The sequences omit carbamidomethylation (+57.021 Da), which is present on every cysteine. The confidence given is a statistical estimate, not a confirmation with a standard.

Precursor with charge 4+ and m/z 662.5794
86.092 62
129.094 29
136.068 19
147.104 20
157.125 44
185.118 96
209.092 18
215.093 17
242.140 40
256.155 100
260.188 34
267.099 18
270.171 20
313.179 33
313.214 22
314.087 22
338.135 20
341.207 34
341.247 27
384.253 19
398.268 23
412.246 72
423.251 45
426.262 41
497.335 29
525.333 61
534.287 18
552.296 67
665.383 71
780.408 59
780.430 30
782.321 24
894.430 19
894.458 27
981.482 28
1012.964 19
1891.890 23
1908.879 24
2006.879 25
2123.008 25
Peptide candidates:
#1 LAALGVVDSEIAHEFNSNDLEYLK | strong, 90%
Molecular formula: C118H183N29O40
Monoisotopic mass: 2646.3177 Da
Error: -11.0 ppm
Matched intensity: 36%
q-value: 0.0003
Species: Helicobacter pylori
Observed mass: 2646.288 Da
Peak assignments:
423.25	y3
426.26	b5
525.33	b6
534.29	y4-H2O
552.30	y4
665.38	y5
780.41	y6
894.46	y7
981.48	y8
1891.89	y16-NH3
1908.88	y16
2006.88	y17-NH3
2123.01	y18

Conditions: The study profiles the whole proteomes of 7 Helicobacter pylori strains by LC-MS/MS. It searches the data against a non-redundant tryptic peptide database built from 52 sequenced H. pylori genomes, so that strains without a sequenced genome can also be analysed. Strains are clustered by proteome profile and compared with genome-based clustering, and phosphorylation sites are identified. The sample: organism: Helicobacter pylori. The peptides result from digestion with trypsin.